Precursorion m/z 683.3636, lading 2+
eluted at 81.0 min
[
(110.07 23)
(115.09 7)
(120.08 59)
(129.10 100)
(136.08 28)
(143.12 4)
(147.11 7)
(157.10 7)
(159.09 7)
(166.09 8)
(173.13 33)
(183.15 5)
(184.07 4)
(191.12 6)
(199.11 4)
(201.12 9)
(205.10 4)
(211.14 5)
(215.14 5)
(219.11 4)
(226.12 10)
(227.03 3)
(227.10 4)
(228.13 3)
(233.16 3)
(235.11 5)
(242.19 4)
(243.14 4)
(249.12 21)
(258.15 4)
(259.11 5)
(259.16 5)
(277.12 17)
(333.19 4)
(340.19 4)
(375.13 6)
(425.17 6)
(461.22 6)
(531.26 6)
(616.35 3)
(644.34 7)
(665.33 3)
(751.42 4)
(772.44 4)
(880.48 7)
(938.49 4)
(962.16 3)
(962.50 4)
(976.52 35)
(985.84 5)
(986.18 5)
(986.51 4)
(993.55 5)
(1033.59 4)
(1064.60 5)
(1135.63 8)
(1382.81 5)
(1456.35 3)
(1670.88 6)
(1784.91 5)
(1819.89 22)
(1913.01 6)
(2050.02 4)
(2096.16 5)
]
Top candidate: EFLPQSAFLKW (0.99)
Modified residues: none
Molecular formula: C68H96N14O16
Monoisotopic mass: 1364.7129 Da
Explained intensity: 27%
Backbone bonds with an ion: 5 of 10
Taxon: Homo sapiens
Measured neutral mass: 1364.713 Da
Order taken from the database: E1-F2, P4-Q5, S6-L9
Matched peaks:
* 205.10 = y1+
* 333.19 = y2+
* 751.42 = y6+
* 976.52 = y8+
* 277.12 = b2+
* 259.11 = b2-H2O+
* 249.12 = a2+
* 531.26 = int(PQSAF)
* 644.34 = int(PQSAFL)
* 120.08 = Imm-F
* 159.09 = Imm-W

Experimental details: The biological material was derived from Homo sapiens. Sample conditions: material: lung tumor tissue; clinical group: non-small cell lung carcinoma; extract: MHC class I immunoprecipitation (W6/32), eluted peptides. Measurement was carried out with no protease digestion. The mass spectrometer was orbitrap.